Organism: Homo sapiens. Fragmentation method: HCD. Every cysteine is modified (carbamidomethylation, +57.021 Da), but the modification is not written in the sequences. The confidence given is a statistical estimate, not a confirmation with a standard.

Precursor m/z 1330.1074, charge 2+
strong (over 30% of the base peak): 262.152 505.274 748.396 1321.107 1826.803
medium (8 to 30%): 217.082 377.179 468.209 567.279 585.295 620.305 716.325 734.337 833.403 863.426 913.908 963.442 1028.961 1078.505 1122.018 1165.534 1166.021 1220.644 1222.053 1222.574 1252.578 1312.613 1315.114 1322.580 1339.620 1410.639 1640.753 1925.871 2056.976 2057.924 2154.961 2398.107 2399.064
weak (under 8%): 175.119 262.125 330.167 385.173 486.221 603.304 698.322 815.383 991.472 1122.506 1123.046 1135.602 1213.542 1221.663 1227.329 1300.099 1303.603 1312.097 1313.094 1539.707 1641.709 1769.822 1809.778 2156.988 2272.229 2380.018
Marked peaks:
y1 +R	175.119
y2 +S	262.152
y3 +D	377.179
y4 +K	505.274
y5 +D	620.305
y6 +K	748.396
y7 +D	863.426
y8 +Q	991.472
y9 +S	1078.505
y10 +S	1165.534
y11 +S	1252.578
y12 +S	1339.620
y13 +A	1410.639
y14 +E	1539.707
y15 +T	1640.753
y17 +GE	1826.803
y17^2	913.908
y18 +V	1925.871
y18^2	963.442
y19^2 +M	1028.961
y21^2 +SV	1122.018
y23^2 +IS	1222.053
b2 +SE	217.082
b3 +I	330.167
b6 +SSV	603.304
b7 +M	734.337
b8 +V	833.403
b21	2154.961
y12-NH3	1322.580
y17-NH3	1809.778
y23-NH3^2	1213.542
b5-H2O	486.221
b6-H2O	585.295
b7-H2O	716.325
b8-H2O	815.383
b23-H2O	2380.018
parent-H2O^2	1321.107
Suggested sequence: SEISSVMVGETEASSSSQDKDKDSR
Reliability: 99%
Modifications: none; Chemical formula: C104H175N31O48S; Mass error: +2.9 ppm; Intensity explained: 75%; Bonds covered: 21 of 24; From protein: Serine/threonine-protein phosphatase 4 regulatory subunit 2 (PPP4R2, Q9NY27); Location: 266-290; Neutral mass: 2658.200 Da; Residues whose order the peaks leave open: S1-E2, S5-V6, G9-E10